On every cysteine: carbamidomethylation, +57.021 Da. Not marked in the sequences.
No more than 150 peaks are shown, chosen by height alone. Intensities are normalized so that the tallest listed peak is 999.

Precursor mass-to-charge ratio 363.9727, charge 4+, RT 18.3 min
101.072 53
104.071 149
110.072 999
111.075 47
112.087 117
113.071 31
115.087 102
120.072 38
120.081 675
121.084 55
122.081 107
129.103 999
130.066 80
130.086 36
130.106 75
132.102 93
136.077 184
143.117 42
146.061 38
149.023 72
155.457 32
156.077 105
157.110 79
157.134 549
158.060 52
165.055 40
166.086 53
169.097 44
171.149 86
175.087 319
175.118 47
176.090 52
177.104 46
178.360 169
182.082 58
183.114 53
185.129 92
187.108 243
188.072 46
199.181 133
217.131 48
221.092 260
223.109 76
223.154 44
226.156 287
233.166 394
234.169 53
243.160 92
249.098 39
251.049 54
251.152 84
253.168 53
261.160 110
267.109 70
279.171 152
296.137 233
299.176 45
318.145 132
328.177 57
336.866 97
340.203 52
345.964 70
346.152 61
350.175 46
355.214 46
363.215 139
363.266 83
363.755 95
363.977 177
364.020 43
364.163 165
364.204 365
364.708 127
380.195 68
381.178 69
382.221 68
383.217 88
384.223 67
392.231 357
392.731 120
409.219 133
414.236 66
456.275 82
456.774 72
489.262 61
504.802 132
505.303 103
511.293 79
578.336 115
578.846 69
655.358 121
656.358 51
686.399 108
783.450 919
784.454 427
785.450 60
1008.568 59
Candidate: ALLFPKPQRPGTK
How sure: very high, 99%
Backbone bonds with an ion: 6 of 12 | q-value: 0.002 | Protein's organism: Homo sapiens | Observed mass: 1451.862 Da | Residues the ladder does not order: A1-L2, Q8-K13
Peak labels: 686.399: y6; 783.450: y7; 392.231: y7^2; 456.275: y8^2; 504.802: y9^2; 336.866: y9^3; 578.336: y10^2; 185.129: b2; 129.103: y1-H2O; 130.086: y1-NH3; 384.223: y4-H2O; 383.217: y7-H2O^2; 157.134: a2; 363.977: precursor^4; 382.221: internal PQR; 101.072: immonium Q; 112.087: immonium R-NH3; 120.081: immonium F; 121.084: immonium F 13C; 130.106: y1-H2O 13C; 392.731: y7^2 13C; 456.774: y8^2 13C; 505.303: y9^2 13C; 784.454: y7 13C; 785.450: y7 13C2

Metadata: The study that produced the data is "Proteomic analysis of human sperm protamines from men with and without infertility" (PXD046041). The analysed material came from Homo sapiens. The study assesses protamine isoforms and post-translational modifications in human sperm to find how they differ in infertile men with reduced sperm motility or low sperm count. Sperm from fertile normozoospermic men, infertile asthenozoospermic men and infertile oligoasthenoteratozoospermic men were analysed by top-down and bottom-up LC-MS. These bottom-up runs digest gel-isolated protamine bands with trypsin, chymotrypsin or elastase. Sample details: material: sperm; extract: acid-extracted protamines, gel bands of protamine 1 and 2. Enzyme: chymotrypsin. Spectrometer: Orbitrap Fusion Lumos.